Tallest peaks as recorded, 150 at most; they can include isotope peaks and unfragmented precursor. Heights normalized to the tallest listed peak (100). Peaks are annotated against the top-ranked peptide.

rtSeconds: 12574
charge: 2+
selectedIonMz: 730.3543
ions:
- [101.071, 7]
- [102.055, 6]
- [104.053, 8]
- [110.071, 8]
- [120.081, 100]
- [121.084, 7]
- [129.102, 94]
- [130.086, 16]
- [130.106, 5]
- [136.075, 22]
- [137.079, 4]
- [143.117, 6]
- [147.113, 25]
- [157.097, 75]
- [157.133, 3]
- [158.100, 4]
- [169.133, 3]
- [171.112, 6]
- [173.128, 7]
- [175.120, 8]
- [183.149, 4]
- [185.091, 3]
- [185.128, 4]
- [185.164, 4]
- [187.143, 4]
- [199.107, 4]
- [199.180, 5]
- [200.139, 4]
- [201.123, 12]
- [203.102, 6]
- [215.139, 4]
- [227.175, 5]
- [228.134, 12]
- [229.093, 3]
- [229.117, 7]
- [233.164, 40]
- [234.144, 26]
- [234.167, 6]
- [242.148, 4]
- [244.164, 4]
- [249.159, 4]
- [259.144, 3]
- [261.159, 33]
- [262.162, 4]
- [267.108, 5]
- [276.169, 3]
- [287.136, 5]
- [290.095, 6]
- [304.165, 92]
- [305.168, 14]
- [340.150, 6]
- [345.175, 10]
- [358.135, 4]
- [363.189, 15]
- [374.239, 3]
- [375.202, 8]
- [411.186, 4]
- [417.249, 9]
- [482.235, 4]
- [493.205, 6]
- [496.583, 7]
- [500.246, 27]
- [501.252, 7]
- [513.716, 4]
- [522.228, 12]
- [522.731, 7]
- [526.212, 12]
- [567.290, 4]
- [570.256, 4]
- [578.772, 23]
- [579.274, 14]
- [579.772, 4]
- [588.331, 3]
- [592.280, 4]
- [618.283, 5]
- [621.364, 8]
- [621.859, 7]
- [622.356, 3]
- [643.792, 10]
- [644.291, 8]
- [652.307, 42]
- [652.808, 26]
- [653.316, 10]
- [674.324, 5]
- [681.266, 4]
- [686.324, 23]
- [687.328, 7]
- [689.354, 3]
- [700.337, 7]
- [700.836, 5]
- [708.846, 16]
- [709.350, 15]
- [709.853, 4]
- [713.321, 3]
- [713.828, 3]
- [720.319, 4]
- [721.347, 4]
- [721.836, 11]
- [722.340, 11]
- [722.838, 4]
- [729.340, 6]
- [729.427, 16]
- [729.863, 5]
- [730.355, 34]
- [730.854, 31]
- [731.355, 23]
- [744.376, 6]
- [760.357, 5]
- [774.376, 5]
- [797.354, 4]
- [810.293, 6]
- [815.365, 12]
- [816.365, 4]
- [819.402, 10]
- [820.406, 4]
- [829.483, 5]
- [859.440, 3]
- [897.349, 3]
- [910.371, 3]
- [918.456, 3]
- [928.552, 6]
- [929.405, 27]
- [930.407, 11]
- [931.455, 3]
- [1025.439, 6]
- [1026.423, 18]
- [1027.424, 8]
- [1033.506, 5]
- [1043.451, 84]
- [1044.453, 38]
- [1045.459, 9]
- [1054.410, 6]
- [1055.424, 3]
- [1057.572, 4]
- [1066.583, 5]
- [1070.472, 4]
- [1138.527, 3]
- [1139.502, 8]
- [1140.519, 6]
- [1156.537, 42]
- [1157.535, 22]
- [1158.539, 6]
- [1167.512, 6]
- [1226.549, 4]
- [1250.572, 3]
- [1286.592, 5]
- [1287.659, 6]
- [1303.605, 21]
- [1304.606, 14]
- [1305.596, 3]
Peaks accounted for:
ion	m/z
y1	147.113
y2	234.144
y3	363.189
y4	500.246
y5	686.324
y6	815.365
y7	929.405
y8	1043.451
y8++	522.228
y9	1156.537
y9++	578.772
y10	1303.605
y10++	652.307
b1	157.097
b2	304.165
b3	417.249
b6	774.376
b9	1226.549
y1-NH3	130.086
y3-H2O	345.175
y4-H2O	482.235
y6-H2O	797.354
y8-H2O	1025.439
y8-NH3	1026.423
y8-NH3++	513.716
y9-H2O	1138.527
y9-NH3	1139.502
y9-NH3++	570.256
y10-NH3++	643.792
a1	129.102
a2	276.169
precursor-H2O++	721.347
precursor-NH3++	721.836
precursor++	730.355
internal-IN-CO	200.139
internal-IN	228.134
internal-NN	229.093
internal-FI-CO	233.164
internal-FI	261.159
internal-HE	267.108
internal-NNE	358.135
internal-FIN	375.202
immonium E	102.055
immonium H	110.071
immonium F	120.081
immonium F isotope	121.084
a1 isotope	130.106
b1 isotope	158.100
internal-FI-CO isotope	234.167
internal-FI isotope	262.162
b2 isotope	305.168
y4 isotope	501.252
y8++ isotope	522.731
y9++ isotope	579.274
y9++ 2nd isotope	579.772
y10-NH3++ isotope	644.291
y10++ isotope	652.808
y5 isotope	687.328
precursor-NH3++ isotope	722.340
precursor-NH3++ 2nd isotope	722.838
precursor++ isotope	730.854
precursor++ 2nd isotope	731.355
y6 isotope	816.365
y7 isotope	930.407
y8-NH3 isotope	1027.424
y8 isotope	1044.453
y8 2nd isotope	1045.459
y9 isotope	1157.535
y9 2nd isotope	1158.539
y10 isotope	1304.606
Proposed peptide: (+43.01)-IFINNEWHESK
Probability correct: 99%
Formula: C66H94N18O20 | Precursor mass error: +3.3 ppm | Explained intensity: 74% | Bond coverage: 10 of 10 | Species: Homo sapiens | Residues whose order the peaks leave open: none

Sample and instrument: The sample was obtained from Homo sapiens. Sample conditions: material: primary fallopian tube epithelial cells. The peptides come from proteins digested with trypsin. Precursor fragmentation: HCD.